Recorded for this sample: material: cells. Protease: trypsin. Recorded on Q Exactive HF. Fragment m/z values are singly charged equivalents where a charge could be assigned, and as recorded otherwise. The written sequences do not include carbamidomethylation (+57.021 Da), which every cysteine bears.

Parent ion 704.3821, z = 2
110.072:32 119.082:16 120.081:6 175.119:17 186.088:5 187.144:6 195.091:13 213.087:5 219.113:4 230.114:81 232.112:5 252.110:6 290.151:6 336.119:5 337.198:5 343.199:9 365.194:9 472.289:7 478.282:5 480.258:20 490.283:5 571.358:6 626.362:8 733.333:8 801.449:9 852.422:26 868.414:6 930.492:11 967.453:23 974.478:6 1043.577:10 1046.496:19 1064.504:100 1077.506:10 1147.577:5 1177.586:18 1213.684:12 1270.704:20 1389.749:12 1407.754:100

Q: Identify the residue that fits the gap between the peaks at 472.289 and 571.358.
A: The residue mass of valine (V) is 99.068, which matches the gap of 99.069.

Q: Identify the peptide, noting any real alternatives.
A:
1) HGGLLETEVPSLR [99%]

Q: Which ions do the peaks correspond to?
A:
- immonium H, 110.07
- y12+, 1270.70
- y1+, 175.12
- b2+, 195.09
- y11+, 1213.68
- y8+, 930.49
- y9+, 1043.58
- b4+, 365.19
- y7+, 801.45
- y4+, 472.29
- y5+, 571.36
- b3+, 252.11
- a4+, 337.20
- b5+, 478.28

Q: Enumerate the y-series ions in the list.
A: y1, y4, y5, y7, y8, y9, y11 and y12.

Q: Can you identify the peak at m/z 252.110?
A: Identity of m/z 252.110: b3+ - the first 3 residues (HGG), charge 1+.

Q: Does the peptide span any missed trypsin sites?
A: The peptide contains none.

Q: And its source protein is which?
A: Tyrocidine synthase 1 (tycA, A0ABY3ZDH1), residues 261 to 273.